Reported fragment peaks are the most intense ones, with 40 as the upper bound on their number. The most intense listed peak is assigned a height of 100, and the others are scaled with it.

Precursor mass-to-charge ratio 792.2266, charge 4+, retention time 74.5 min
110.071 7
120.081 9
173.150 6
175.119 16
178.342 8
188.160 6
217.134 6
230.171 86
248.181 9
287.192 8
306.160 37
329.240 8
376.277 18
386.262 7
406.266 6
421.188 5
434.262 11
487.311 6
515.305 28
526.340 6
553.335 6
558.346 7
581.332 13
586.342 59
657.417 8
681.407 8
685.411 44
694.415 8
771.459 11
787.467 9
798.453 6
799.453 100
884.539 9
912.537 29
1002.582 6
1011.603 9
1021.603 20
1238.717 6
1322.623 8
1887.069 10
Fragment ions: 376.277 y1 +K(+229.16), 1002.582 y6, 1021.603 y13++, 681.407 y13+++, 884.539 y19+++, 329.240 b1 +(+229.16)-V, 386.262 b2 +G, 515.305 b3 +E, 586.342 b4 +A, 685.411 b5 +V, 799.453 b6 +N, 912.537 b7 +L, 1011.603 b8 +V, 1238.717 y8-NH3, 487.311 a3, 558.346 a4, 657.417 a5, 771.459 a6, 787.467 PFQGK(+229.16) internal, 120.081 imm(F), 230.171 tag ion
Putative IDs:
  (+229.16)-VGEAVNLVIPFQGK(+229.16)PRPELTWK(+229.16) 0.99
Elemental formula: C140[13C]12H244N33[15N]3O36
Theoretical neutral mass: 3164.8683 Da
Intensity explained: 73%
Protein: Myosin-binding protein C, slow-type (MYBPC1, Q00872)
Observed mass: 3164.877 Da
Residues the ladder does not order: P10-R16, P17-W21

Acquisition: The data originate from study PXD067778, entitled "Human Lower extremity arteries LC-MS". Sampled organism(s): Homo sapiens. The sample: material: lower extremity artery. The sample was digested using trypsin. MS instrument: TripleTOF 5600 | fragmentation: HCD.